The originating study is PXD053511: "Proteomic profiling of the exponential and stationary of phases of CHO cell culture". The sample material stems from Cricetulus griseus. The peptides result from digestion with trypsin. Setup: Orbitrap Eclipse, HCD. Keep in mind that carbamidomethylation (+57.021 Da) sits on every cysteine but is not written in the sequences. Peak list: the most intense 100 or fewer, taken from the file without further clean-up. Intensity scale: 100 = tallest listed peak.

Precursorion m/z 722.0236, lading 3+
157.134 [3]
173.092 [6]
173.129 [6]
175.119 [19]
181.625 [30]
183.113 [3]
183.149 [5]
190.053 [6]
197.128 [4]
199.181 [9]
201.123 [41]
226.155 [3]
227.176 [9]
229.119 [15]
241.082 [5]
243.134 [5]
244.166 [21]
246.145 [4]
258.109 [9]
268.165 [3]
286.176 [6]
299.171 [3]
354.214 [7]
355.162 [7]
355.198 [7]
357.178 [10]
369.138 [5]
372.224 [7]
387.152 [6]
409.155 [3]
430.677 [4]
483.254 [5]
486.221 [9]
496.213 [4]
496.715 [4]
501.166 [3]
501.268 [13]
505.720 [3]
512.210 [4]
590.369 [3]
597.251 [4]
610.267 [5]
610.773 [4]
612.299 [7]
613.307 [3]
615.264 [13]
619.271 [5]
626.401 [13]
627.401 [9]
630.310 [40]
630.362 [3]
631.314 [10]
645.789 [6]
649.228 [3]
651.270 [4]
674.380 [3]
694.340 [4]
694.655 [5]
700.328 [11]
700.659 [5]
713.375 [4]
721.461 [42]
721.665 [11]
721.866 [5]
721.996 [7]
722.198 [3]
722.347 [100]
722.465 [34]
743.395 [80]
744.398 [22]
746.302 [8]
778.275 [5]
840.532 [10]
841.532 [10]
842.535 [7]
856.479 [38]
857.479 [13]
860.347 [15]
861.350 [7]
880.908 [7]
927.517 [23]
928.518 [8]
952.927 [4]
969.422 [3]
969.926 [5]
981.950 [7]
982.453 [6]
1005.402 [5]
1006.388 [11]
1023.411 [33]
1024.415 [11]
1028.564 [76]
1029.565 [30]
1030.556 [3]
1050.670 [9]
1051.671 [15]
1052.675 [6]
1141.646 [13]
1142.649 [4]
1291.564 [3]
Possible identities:
  DLQEEMNYITAIIEEQPK, probability 0.99
Modified residues: none
Chemical formula: C94H150N22O34S
Monoisotopic mass: 2163.0406 Da
Error: +3.9 ppm
Matched intensity: 58%
Bonds covered: 15 of 17
Stretches of unproven order: D1-L2, P17-K18
Assignments: y2 244.166 | y3 372.224 | y4 501.268 | y5 630.310 | y6 743.395 | y7 856.479 | y8 927.517 | y9 1028.564 | y10 1141.646 | b2 229.119 | b3 357.178 | b4 486.221 | b5 615.264 | b6 746.302 | b7 860.347 | b8 1023.411 | y2-H2O 226.155 | y3-H2O 354.214 | y3-NH3 355.198 | y4-H2O 483.254 | y5-H2O 612.299 | b5-H2O 597.251 | b8-H2O 1005.402 | b8-NH3 1006.388 | b11-NH3 1291.564 | a2 201.123 | TA internal 173.092 | II-CO internal 199.181 | II internal 227.176 | IE internal 243.134 | QE internal 258.109 | ITA-H2O internal 268.165 | ITA internal 286.176 | EQP internal 355.162 | QEE-H2O internal 369.138 | QEE internal 387.152 | MNY internal 409.155 | y5-H2O isotope 613.307 | y5 isotope 631.314 | y6 isotope 744.398 | y7 isotope 857.479 | b7 isotope 861.350 | y8 isotope 928.518 | b8 isotope 1024.415 | y9 isotope 1029.565 | y10 isotope 1142.649